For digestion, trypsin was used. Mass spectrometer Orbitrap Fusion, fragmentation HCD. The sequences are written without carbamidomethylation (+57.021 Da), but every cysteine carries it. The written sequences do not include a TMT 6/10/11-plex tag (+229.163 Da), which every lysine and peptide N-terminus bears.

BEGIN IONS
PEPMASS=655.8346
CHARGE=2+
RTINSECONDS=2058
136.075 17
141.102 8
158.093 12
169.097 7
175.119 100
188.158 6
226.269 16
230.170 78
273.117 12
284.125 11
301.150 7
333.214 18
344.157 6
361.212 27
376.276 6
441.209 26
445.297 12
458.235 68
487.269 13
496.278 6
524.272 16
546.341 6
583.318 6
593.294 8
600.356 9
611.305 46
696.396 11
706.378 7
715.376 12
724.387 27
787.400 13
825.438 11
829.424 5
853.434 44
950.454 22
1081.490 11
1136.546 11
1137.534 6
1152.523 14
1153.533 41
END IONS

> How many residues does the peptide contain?
9 residues in total.

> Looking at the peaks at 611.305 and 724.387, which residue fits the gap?
Delta = 113.082; match: leucine or isoleucine (L/I) (residue mass 113.084).

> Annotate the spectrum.
175.119 → y1 +R
458.235 → y4 +PAD
787.400 → y7 +SIE
950.454 → y8 +Y
361.212 → b1 +M
524.272 → b2 +Y
611.305 → b3 +S
724.387 → b4 +I
853.434 → b5 +E
1136.546 → b8 +PAD
158.093 → y1-17
273.117 → y2-17
344.157 → y3-17
441.209 → y4-17
593.294 → b3-18
706.378 → b4-18
333.214 → a1
496.278 → a2
696.396 → a4
825.438 → a5
141.102 → int. PA-28
169.097 → int. PA
284.125 → int. PAD
136.075 → Imm-Y
230.170 → whole tag

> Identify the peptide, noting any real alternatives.
MYSIEPADR
How sure: very strong
Next best: none